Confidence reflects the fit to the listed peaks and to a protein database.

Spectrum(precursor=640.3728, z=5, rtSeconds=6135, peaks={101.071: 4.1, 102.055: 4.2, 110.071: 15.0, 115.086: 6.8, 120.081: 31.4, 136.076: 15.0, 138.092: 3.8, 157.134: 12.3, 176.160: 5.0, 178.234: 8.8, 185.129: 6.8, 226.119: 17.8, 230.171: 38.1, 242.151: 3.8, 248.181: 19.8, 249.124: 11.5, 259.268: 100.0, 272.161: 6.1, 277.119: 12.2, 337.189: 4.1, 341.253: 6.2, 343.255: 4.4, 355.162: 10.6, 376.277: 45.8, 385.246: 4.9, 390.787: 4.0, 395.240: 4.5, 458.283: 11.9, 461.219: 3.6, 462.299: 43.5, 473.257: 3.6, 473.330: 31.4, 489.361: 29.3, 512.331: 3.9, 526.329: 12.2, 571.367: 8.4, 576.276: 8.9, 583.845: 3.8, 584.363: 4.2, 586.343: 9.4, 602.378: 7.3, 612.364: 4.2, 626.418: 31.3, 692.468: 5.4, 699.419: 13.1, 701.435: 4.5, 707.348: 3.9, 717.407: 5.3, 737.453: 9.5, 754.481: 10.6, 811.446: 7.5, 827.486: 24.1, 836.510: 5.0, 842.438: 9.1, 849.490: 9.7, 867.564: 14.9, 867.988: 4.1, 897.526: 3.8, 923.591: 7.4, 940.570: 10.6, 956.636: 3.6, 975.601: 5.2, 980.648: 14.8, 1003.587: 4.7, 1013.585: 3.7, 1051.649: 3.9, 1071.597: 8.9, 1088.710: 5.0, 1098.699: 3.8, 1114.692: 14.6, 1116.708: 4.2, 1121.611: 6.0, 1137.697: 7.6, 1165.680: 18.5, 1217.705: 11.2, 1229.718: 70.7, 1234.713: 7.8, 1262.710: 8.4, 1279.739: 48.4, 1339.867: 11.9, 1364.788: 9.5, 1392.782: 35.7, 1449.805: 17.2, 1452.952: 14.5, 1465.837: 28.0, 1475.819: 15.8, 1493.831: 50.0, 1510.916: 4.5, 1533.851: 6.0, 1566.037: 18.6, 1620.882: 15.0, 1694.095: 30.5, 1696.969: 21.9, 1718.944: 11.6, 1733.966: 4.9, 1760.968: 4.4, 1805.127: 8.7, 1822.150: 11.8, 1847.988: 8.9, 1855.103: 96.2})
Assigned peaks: 376.277 is y1 +K(tmt), 489.361 is y2 +L, 626.418 is y3 +H, 754.481 is y4 +Q, 867.564 is y5 +L, 980.648 is y6 +I, 458.283 is b2 +(tmt)-VE, 571.367 is b3 +I, 1114.692 is b6 +EGK(tmt), 1229.718 is b7 +D, 1392.782 is b8 +Y, 1493.831 is b9 +T, 1718.944 is b11 +PQ, 1847.988 is b12 +E, 737.453 is y4-NH3, 1475.819 is b9-H2O, 1364.788 is a8, 1465.837 is a9, 272.161 is int. SAI, 355.162 is int. PQE, 385.246 is int. SAII, 101.071 is imm Q, 102.055 is imm E, 110.071 is imm H, 136.076 is imm Y, 230.171 is tag ion
Match: (tmt)-VEIEGK(tmt)DYTPQEVSAIILQHLK(tmt) (0.99)
Modifications: a TMT 6/10/11-plex tag on the N-terminus, a TMT 6/10/11-plex tag on K6 and a TMT 6/10/11-plex tag on K22
Error: -1.2 ppm
Matched intensity: 36%
Bond coverage: 14 of 21
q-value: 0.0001
From protein: Chaperone protein DnaK (dnaK, P17820)
Order taken from the database: V1-E2, E4-K6, P10-Q11, V13-I16

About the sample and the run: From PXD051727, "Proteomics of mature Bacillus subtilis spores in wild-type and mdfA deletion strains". Source organism: Bacillus subtilis PY79. Conditions of this sample: strain: PY79; material: mature spores; extract: high pH reversed-phase peptide fraction; fraction: 6. Peptides were generated by digestion with trypsin. The mass spectrometer used for acquisition was Orbitrap Fusion.